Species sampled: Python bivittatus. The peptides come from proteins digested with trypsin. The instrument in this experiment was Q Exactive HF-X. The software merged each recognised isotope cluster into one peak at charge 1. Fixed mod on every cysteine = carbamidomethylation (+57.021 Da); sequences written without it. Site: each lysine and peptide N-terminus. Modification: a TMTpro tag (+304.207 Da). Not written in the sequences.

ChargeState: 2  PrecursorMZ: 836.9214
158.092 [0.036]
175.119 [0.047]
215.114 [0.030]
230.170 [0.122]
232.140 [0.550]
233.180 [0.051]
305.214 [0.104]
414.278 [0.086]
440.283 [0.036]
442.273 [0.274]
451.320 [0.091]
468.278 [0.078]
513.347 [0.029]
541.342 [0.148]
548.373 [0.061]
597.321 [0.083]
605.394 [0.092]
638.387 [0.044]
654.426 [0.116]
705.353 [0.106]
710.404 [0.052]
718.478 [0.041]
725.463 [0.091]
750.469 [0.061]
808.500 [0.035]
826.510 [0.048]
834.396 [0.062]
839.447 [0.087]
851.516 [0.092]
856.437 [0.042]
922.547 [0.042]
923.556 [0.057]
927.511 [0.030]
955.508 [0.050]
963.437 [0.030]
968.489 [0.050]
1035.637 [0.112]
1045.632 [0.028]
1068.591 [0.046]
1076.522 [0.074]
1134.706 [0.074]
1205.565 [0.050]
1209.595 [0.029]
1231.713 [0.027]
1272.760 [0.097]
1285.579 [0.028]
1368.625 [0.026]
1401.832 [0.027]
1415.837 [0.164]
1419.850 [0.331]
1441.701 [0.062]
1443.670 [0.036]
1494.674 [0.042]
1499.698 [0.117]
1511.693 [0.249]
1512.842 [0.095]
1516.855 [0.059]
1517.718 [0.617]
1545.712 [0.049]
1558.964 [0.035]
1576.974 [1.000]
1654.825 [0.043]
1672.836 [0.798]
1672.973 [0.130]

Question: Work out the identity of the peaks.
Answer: 175.119 [y1]; 232.140 [y2]; 705.353 [y7]; 834.396 [y8]; 963.437 [y9]; 1076.522 [y10]; 1205.565 [y11]; 468.278 [b1]; 597.321 [b2]; 710.404 [b3]; 839.447 [b4]; 968.489 [b5]; 1441.701 [b10]; 158.092 [y1-NH3]; 215.114 [y2-NH3]; 1209.595 [b8-H2O]; 440.283 [a1]; 1672.836 [precursor]; 305.214 [cleaved tag]

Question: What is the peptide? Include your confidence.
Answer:
#1 YELEEGTTVDGR - 99%

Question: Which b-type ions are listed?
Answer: b1, b2, b3, b4, b5 and b10.

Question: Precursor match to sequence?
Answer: The m/z calculates to 836.9211, so the error is +0.4 ppm.